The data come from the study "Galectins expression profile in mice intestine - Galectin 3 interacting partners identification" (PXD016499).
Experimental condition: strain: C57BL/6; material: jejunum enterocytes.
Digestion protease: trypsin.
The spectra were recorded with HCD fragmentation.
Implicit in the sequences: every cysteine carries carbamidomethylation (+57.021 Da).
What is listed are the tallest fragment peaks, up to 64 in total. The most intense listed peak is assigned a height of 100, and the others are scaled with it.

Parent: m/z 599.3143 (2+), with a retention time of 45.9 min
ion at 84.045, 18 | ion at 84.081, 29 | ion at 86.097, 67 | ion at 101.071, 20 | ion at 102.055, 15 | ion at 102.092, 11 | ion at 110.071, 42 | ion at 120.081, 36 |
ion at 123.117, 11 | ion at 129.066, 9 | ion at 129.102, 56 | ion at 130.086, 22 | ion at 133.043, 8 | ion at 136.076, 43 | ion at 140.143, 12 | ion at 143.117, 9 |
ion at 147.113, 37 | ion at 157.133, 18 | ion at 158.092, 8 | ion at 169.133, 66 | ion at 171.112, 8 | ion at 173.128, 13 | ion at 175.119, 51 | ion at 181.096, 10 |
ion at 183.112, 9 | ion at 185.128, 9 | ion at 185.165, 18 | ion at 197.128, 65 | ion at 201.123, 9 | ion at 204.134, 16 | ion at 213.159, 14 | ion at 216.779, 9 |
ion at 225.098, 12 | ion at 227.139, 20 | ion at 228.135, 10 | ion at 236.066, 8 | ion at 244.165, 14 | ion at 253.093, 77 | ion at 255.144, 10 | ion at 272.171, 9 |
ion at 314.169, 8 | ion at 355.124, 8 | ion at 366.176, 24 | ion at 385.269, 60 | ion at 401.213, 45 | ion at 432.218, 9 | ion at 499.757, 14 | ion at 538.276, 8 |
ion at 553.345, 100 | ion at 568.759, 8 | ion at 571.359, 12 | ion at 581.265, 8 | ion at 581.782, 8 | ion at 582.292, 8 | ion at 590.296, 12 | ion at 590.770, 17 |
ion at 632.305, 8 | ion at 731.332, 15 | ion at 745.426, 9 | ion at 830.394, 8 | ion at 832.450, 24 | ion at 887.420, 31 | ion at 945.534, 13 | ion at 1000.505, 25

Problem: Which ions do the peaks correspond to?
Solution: 147.113 (y1), 204.134 (y2), 432.218 (y4), 832.450 (y8), 945.534 (y9), 253.093 (b2), 366.176 (b3), 129.102 (y1-H2O), 130.086 (y1-NH3), 225.098 (a2), 84.081 (imm. K-NH3), 86.097 (imm. L/I), 110.071 (imm. H)

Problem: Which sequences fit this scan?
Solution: DHLSSLLNNGK
Match confidence: confident, 99%

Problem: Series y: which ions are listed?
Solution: y1, y2, y4, y8 and y9.